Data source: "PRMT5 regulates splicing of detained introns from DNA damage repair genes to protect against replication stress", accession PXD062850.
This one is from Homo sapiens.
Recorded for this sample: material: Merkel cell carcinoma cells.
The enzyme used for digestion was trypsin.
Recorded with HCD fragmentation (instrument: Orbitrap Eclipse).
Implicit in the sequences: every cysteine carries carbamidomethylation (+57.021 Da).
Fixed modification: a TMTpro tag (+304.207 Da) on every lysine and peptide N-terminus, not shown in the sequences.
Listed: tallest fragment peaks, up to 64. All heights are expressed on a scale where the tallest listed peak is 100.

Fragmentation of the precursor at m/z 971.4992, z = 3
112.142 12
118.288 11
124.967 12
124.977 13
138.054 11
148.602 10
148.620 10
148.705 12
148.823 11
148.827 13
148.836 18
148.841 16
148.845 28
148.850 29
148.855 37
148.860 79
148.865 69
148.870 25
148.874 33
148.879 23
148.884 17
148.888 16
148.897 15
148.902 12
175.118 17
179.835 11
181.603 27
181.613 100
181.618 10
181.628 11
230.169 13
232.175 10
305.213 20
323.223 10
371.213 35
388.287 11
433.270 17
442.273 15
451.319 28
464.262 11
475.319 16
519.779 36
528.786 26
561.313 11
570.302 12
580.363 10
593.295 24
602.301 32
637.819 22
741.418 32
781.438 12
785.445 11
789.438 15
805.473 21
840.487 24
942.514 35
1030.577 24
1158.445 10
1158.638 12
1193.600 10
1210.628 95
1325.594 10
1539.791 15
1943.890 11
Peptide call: HGLEVSEM(ox)AVSELPGNPNAVWTVR
Probability: 0.99
Modifications: oxidation on M8; Calculated mass: 2911.4823 Da; Error: -2.2 ppm; Cleavages seen: 12 of 23; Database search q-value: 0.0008; Protein match: Splicing factor 3B subunit 3 (SF3B3, Q15393); Taxon: Homo sapiens; Observed mass: 2911.476 Da; Order taken from the database: G2-E4, S11-L13, P14-N16, P17-V20, W21-V23
Annotated peaks:
  175.12 y1 +R
  561.31 y4 +WTV
  942.51 y8
  1210.63 y11 +PGN
  1539.79 y14 +SEL
  442.27 b1 +H
  741.42 b4 +GLE
  371.21 b4++
  840.49 b5 +V
  464.26 b6++ +S
  528.79 b7++ +E
  602.30 b8++ +M(ox)
  637.82 b9++ +A
  1193.60 y11-NH3
  519.78 b7-H2O++
  593.30 b8-H2O++
  305.21 whole tag